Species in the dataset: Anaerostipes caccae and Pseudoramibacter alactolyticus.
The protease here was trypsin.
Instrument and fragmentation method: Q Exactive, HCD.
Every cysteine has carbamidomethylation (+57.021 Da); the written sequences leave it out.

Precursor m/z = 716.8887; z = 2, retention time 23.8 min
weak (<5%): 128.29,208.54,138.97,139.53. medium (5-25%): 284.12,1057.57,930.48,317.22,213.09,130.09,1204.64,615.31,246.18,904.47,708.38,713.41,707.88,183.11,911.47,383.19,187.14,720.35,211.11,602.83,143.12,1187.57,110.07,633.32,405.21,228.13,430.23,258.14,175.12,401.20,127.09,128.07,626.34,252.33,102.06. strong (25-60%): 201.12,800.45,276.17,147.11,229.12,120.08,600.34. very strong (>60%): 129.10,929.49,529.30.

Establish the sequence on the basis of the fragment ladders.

Precursor at m/z 716.8887 and 2+, hence neutral mass 1431.763 Da.

y ladder as read from the C-terminus, with water plus a proton (19.018) as the base:
y1 147.11: +128.09 = K
y2 246.18: +99.07 = V
y3 317.22: +71.04 = A
y5 529.30: +212.08 = perhaps D + P (order unknown)
y6 600.34: +71.04 = A
y7 713.41: +113.07 = L/I
y8 800.45: +87.04 = S
y9 929.49: +129.04 = E
y10 1057.57: +128.08 = K
y11 1204.64: +147.07 = F
Interval from the last y ion to the full peptide (MH+): 228.13 = perhaps D + L/I, or E + V (order unknown)

Starting from a proton (1.007), the b series reads from the N-terminus:
b2 229.12: +228.11 = perhaps D + L/I, or E + V, or M + P (order unknown)
b(n) 633.32: +404.20 = a gap, not read here
b(n) 720.35: +87.03 = S
b(n) 904.47: +184.12 = perhaps A + L/I (order unknown)
b(n) 1187.57: +283.10 = a gap, not read here
From the last b ion up to MH+ less water: 227.19 = a gap, not read here

That gives [228.11]FKESLA[212.08]AVK; these steps do not settle the rest. Any L could be I.

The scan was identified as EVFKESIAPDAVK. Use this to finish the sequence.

228.11 Da is EV, whose residues add up to 228.111.
212.08 Da is PD, whose residues add up to 212.080.
Calculated mass 1431.761 Da; observed 1431.763 Da.

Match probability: 0.99
What each peak is:
147.11  y1
246.18  y2
317.22  y3
529.30  y5
600.34  y6
713.41  y7
800.45  y8
929.49  y9
1057.57  y10
1204.64  y11
602.83  y11++
229.12  b2
633.32  b5
720.35  b6
904.47  b8
1187.57  b11
129.10  y1-H2O
130.09  y1-NH3
911.47  y9-H2O
211.11  b2-H2O
615.31  b5-H2O
102.06  a1
201.12  a2
707.88  precursor-H2O++
708.38  precursor-NH3++
213.09  int(PD)
258.14  int(KE)
276.17  int(FK)
284.12  int(APD)
383.19  int(PDAV)
401.20  int(ESIA)
405.21  int(FKE)
120.08  imm(F)